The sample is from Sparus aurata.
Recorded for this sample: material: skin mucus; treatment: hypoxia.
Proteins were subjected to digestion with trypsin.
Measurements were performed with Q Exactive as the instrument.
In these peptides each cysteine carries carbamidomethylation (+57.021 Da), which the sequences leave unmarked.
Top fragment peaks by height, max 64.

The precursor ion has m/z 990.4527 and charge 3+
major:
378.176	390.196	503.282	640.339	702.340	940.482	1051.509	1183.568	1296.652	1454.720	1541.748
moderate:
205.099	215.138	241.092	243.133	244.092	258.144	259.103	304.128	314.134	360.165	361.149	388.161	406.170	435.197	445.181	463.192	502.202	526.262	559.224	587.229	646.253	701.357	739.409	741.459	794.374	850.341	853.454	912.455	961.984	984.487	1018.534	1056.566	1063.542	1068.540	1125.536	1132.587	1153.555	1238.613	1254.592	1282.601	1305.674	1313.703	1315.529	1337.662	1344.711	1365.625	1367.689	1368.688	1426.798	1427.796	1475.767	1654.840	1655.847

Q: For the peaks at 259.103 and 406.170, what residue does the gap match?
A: A difference of 147.067 is observed; it matches phenylalanine (F), residue mass 147.068.

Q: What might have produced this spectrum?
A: GGSGFGGGSGFGGGFELSSALDQSNVHLNEK
Certainty: 90%

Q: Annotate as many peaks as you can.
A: 215.14 (int(EL-CO)), 241.09 (b4-H2O), 243.13 (int(EL)), 244.09 (int(DQ)), 258.14 (y2-H2O), 259.10 (b4), 378.18 (a5), 388.16 (b5-H2O), 390.20 (y3), 406.17 (b5), 435.20 (a6), 445.18 (b6-H2O), 463.19 (b6), 502.20 (b7-H2O), 503.28 (y4), 526.26 (y9-NH3^2), 559.22 (b8-H2O), 640.34 (y5), 646.25 (b9-H2O), 739.41 (y6), 850.34 (b11-H2O), 853.45 (y7), 940.48 (y8), 1051.51 (y20^2), 1068.54 (y9), 1153.56 (y22^2), 1183.57 (y10), 1282.60 (y26^2), 1296.65 (y11), 1315.53 (b16), 1367.69 (y12), 1368.69 (y12 isotope), 1454.72 (y13), 1541.75 (y14), 1654.84 (y15), 1655.85 (y15 isotope)

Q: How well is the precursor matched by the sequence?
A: The calculated m/z comes out at 990.4602, for an error of -7.6 ppm.

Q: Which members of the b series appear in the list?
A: b4, b5, b6 and b16.